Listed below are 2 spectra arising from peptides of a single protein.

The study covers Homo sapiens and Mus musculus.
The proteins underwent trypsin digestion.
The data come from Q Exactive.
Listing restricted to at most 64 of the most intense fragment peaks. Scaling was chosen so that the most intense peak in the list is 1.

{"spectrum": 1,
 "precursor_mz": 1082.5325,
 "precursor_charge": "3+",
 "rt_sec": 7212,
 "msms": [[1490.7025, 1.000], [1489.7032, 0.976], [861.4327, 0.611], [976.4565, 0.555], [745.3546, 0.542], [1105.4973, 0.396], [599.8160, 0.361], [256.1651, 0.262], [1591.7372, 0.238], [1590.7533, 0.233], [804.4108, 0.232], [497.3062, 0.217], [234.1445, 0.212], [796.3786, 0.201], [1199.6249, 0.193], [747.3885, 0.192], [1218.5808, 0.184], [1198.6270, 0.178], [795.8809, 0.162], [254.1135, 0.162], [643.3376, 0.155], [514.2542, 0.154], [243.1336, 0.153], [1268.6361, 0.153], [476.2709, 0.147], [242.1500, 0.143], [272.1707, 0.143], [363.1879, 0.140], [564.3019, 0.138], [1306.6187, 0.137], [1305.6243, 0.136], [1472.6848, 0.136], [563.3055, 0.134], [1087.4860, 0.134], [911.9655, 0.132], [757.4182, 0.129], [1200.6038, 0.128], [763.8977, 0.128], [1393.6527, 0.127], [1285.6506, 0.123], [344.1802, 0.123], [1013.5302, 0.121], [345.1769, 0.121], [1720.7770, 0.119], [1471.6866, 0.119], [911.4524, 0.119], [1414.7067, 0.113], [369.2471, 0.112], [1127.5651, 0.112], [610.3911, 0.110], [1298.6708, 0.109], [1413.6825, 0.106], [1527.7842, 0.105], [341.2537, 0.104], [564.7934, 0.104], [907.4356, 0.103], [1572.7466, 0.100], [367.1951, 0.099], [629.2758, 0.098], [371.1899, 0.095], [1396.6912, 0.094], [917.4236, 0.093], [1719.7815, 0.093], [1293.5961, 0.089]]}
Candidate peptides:
1) LAALQLM[+15.9949]QQNASQLETPSSLEN[+0.9840]GGPSSLESK (0.99)
Identified fragments:
* 234.1445 = y2+ +SK
* 363.1879 = y3+ +E
* 476.2709 = y4+ +L
* 563.3055 = y5+ +S
* 747.3885 = y7+ +PS
* 804.4108 = y8+ +G
* 861.4327 = y9+ +G
* 976.4565 = y10+ +N[+0.9840]
* 1105.4973 = y11+ +E
* 1218.5808 = y12+ +L
* 1305.6243 = y13+ +S
* 1489.7032 = y15+ +PS
* 745.3546 = y15++
* 1590.7533 = y16+ +T
* 795.8809 = y16++
* 1719.7815 = y17+ +E
* 256.1651 = b3+ +LAA
* 369.2471 = b4+ +L
* 497.3062 = b5+ +Q
* 610.3911 = b6+ +L
* 757.4182 = b7+ +M[+15.9949]
* 1013.5302 = b9+ +QQ
* 1198.6270 = b11+ +NA
* 1285.6506 = b12+ +S
* 345.1769 = y3-H2O+
* 1087.4860 = y11-H2O+
* 1471.6866 = y15-H2O+
* 1472.6848 = y15-NH3+
* 1572.7466 = y16-H2O+
* 1268.6361 = b12-NH3+
* 1396.6912 = b13-NH3+
* 341.2537 = a4+
* 242.1500 = internal LQ
* 243.1336 = internal LE
* 344.1802 = internal LET
* 371.1899 = internal QLE
* 514.2542 = internal PSSLE
* 629.2758 = internal PSSLEN[+0.9840]
* 796.3786 = y16++ 13C
* 1199.6249 = b11+ 13C
* 1306.6187 = y13+ 13C
* 1490.7025 = y15+ 13C
* 1720.7770 = y17+ 13C

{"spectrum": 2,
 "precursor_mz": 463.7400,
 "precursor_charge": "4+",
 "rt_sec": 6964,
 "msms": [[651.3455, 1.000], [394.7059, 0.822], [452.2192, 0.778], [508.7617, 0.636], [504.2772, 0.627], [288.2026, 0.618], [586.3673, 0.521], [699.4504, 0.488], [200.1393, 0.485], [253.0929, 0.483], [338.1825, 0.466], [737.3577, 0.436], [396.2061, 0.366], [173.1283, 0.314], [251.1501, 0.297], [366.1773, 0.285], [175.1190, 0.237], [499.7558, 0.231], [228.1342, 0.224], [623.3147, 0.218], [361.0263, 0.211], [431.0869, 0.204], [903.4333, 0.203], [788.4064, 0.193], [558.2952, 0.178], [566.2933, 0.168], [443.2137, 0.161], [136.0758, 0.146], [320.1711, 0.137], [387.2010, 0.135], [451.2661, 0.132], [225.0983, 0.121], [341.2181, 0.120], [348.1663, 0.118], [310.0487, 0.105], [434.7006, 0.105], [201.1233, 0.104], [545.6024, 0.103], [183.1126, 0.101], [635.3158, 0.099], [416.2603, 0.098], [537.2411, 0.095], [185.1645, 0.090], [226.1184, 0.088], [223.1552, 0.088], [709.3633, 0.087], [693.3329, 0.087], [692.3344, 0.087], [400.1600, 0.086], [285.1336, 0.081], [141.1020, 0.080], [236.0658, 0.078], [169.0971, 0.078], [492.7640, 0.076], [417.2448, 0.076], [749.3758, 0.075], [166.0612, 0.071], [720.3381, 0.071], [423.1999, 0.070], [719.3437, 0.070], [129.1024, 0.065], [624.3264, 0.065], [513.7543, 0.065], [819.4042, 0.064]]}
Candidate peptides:
1) SLHLDGNVLDHFSELR (0.99)
Identified fragments:
* 175.1190 = y1+ +R
* 288.2026 = y2+ +L
* 417.2448 = y3+ +E
* 504.2772 = y4+ +S
* 651.3455 = y5+ +F
* 788.4064 = y6+ +H
* 394.7059 = y6++
* 903.4333 = y7+ +D
* 452.2192 = y7++
* 508.7617 = y8++ +L
* 558.2952 = y9++ +V
* 201.1233 = b2+ +SL
* 338.1825 = b3+ +H
* 451.2661 = b4+ +L
* 566.2933 = b5+ +D
* 623.3147 = b6+ +G
* 737.3577 = b7+ +N
* 443.2137 = y7-H2O++
* 499.7558 = y8-H2O++
* 635.3158 = y11-NH3++
* 692.3344 = y12-H2O++
* 749.3758 = y13-NH3++
* 183.1126 = b2-H2O+
* 320.1711 = b3-H2O+
* 719.3437 = b7-H2O+
* 720.3381 = b7-NH3+
* 819.4042 = b8-NH3+
* 173.1283 = a2+
* 709.3633 = a7+
* 223.1552 = internal LH-CO
* 225.0983 = internal DH-CO
* 251.1501 = internal LH
* 253.0929 = internal DH
* 285.1336 = internal HF
* 366.1773 = internal HLD
* 400.1600 = internal DHF
* 423.1999 = internal HLDG

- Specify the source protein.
  Clustered mitochondria protein homolog (CLUH, O75153, Homo sapiens).

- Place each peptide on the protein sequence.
  SLHLDGNVLDHFSELR (90-105), LAALQLMQQNASQLETPSSLENGGPSSLESK (623-653).

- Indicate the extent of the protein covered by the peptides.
  The protein has 1309 residues and they cover 47 of them (4%).